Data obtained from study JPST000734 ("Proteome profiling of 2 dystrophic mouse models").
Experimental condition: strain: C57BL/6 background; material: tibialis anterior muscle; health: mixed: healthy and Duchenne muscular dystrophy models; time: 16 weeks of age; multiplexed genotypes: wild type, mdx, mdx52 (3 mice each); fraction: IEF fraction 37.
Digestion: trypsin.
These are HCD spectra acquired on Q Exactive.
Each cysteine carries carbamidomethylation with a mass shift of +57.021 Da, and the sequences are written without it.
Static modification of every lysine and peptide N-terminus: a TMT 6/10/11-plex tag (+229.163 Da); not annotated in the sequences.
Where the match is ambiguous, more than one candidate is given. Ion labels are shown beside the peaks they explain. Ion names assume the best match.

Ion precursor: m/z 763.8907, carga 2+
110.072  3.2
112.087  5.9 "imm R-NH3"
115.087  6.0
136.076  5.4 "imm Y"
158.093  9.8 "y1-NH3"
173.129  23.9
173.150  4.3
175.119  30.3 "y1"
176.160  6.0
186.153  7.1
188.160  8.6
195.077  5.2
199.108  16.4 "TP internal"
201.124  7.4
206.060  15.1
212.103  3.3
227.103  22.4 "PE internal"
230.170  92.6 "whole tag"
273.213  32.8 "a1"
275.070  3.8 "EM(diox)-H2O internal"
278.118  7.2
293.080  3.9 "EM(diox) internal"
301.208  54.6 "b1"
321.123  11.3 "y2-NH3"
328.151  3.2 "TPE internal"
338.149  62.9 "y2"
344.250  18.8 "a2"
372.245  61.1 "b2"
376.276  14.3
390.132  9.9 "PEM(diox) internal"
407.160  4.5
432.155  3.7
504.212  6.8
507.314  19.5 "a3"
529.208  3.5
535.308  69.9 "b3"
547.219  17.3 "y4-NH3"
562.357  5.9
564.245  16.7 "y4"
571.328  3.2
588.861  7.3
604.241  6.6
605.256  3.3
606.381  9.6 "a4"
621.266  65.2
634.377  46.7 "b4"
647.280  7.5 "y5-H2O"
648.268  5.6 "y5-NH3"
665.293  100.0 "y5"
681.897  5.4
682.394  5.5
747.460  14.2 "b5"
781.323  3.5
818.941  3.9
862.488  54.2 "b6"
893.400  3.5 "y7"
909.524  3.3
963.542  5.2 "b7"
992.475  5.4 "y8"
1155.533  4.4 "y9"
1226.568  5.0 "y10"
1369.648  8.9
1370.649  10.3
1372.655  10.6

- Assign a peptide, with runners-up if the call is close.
  AAYVLDTPEM(diox)R, probability 90%

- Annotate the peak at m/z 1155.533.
  That peak, m/z 1155.533, is y9: the last 9 residues (YVLDTPEMR), charge 1+.

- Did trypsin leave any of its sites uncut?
  The peptide contains none.

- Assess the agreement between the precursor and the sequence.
  Calculated m/z 763.8897 implies an error of +1.3 ppm.

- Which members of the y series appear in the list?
  y1, y2, y4, y5, y7, y8, y9 and y10.